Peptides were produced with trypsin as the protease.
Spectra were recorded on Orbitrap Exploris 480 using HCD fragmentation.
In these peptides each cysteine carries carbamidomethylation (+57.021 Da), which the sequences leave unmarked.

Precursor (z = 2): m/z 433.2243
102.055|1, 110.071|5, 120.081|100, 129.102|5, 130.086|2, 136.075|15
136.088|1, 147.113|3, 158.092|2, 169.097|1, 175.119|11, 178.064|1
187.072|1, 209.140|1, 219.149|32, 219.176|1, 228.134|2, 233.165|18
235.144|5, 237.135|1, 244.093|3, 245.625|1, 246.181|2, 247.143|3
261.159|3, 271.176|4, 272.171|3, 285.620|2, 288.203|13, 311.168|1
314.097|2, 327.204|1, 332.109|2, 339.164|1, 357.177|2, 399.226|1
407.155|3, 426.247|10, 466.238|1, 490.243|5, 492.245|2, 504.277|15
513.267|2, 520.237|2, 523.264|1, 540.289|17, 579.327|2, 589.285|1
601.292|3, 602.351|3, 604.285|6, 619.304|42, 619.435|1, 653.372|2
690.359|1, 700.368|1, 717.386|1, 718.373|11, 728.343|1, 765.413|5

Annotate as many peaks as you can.
120.081: Imm-F
619.304: y_5
219.149: a_2
504.277: y_4
288.203: y_2
175.119: y_1
718.373: y_6
271.176: y_2-NH3
247.143: b_2
601.292: y_5-H2O
332.109: DSE internal
314.097: DSE-H2O internal
158.092: y_1-NH3
102.055: Imm-E
700.368: y_6-H2O

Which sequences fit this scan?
{"FVDSEIR": "99%"}

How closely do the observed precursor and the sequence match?
The error is -0.1 ppm, given a calculated m/z of 433.2243.

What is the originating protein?
Extra-cytoplasmic Solute Receptor (bug, Q1LIR8), residues 312 to 318.

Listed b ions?
b2.